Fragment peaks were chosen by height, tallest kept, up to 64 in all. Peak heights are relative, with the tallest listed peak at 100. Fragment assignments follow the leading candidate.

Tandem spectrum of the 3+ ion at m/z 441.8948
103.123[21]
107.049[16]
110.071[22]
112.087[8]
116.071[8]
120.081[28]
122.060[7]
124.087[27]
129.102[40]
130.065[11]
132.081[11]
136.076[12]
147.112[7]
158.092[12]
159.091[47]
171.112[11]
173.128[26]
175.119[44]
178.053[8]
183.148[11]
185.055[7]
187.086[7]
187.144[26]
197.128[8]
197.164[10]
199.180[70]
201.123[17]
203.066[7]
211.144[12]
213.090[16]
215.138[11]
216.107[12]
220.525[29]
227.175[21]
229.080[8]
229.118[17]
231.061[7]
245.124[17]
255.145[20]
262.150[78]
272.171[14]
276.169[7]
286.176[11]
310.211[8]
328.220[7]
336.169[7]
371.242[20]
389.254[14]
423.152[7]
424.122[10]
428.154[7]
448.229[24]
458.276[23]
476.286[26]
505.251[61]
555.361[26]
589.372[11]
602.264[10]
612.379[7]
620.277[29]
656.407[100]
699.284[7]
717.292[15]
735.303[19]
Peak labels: 175.119 [y1] | 262.150 [y2] | 448.229 [y3] | 505.251 [y4] | 620.277 [y5] | 735.303 [y6] | 276.169 [b2] | 389.254 [b3] | 476.286 [b4] | 589.372 [b5] | 158.092 [y1-NH3] | 245.124 [y2-NH3] | 216.107 [y3-NH3++] | 602.264 [y5-H2O] | 717.292 [y6-H2O] | 371.242 [b3-H2O] | 458.276 [b4-H2O] | 112.087 [imm(R-NH3)] | 120.081 [imm(F)] | 159.091 [imm(W)]
Putative peptide: KFISLDDGWSR [99%]
Mods: none
Elemental formula: C60H90N16O18
Calculated mass: 1322.6619 Da
Error: +0.5 ppm
Intensity explained: 40%
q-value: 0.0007
Protein match: Phosphoethanolamine N-methyltransferase (PMT, Q8IDQ9)
Residues: 236-246

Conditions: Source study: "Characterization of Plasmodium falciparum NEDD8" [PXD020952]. The sample originates from Plasmodium falciparum D10. The sample: strain: D10; material: asexual erythrocytic stage parasites (saponin-isolated); genotype: expressing HA-tagged PfNEDD8; treatment: anti-HA immunoprecipitation; medium: RPMI1640-albumax in human erythrocytes; time: asynchronous culture; extract: anti-HA immunoprecipitate, in-gel trypsin digest. Digestion of the proteins employed trypsin. MS/MS on Q Exactive HF, fragmentation by HCD.